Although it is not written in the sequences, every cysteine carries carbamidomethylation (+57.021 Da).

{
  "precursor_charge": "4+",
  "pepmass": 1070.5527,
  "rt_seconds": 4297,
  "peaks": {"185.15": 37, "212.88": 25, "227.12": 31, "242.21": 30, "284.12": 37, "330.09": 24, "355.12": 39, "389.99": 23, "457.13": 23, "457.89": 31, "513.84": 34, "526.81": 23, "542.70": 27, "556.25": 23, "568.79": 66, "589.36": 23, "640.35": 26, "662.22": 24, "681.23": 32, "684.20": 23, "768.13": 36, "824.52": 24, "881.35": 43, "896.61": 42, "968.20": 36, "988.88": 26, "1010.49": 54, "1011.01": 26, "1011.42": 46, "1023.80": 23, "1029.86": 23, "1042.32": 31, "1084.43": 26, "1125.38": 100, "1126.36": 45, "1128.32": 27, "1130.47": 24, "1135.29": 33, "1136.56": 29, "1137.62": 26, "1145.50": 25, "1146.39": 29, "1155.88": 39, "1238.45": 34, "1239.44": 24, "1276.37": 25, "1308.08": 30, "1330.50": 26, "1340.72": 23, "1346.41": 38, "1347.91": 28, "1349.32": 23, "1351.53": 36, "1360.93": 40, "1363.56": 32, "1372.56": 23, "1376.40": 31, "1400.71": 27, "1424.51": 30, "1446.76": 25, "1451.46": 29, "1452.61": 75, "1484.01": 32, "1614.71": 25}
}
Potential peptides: {"LKPATDKDGKPLLPEAEEKPKPLSESELIDELSEDFDR": "90%"}
Modifications: none | Elemental formula: C188H304N46O67 | Calculated monoisotopic mass: 4278.1795 Da | Precursor mass error: +0.5 ppm | Backbone bonds with an ion: 10 of 37 | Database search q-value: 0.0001 | Neutral mass: 4278.182 Da | Order taken from the database: L1-K2, P3-L13, P14-S26, E34-R38
Fragment ions: [(1125.38, "y9"), (1010.49, "y8"), (1126.36, "y9 iso1"), (881.35, "y7"), (768.13, "y6"), (1351.53, "y11"), (968.20, "y25³⁺"), (1238.45, "y10"), (681.23, "y5"), (242.21, "b2"), (1451.46, "y25²⁺"), (1347.91, "b25-H2O²⁺"), (1400.71, "b26²⁺"), (1446.76, "a14"), (1239.44, "y10 iso1")]

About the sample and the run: Enzyme: trypsin. Fragmentation by HCD. Fragment tolerance: 0.5 m/z.